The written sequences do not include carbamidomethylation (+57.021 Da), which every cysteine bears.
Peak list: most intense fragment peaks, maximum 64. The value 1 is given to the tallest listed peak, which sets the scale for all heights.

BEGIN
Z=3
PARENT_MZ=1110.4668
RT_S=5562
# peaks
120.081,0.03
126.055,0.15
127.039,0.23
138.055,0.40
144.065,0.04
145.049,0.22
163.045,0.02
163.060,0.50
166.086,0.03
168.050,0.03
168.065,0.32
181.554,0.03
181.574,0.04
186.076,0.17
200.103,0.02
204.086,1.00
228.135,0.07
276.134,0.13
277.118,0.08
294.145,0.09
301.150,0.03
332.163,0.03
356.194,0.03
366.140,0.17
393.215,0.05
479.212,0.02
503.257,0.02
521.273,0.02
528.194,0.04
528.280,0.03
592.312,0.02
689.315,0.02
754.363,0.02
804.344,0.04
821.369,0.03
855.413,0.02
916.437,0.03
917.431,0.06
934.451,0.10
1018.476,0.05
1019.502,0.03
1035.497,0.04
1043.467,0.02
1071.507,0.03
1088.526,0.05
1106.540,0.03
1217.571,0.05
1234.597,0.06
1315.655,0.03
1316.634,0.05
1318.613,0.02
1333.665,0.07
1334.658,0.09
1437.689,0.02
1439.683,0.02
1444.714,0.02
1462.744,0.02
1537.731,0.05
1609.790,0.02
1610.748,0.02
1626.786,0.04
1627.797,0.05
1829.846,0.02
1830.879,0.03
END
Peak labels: no ion series assigned
Candidates: unassigned
Measured neutral mass: 3328.379 Da

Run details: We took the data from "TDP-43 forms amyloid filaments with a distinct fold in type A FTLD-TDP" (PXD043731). The analysed material came from Homo sapiens. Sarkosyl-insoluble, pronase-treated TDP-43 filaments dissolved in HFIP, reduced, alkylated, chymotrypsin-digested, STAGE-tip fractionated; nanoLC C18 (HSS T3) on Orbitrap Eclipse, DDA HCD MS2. Digestion enzyme: chymotrypsin. Mass spectrometer Orbitrap Eclipse, fragmentation HCD.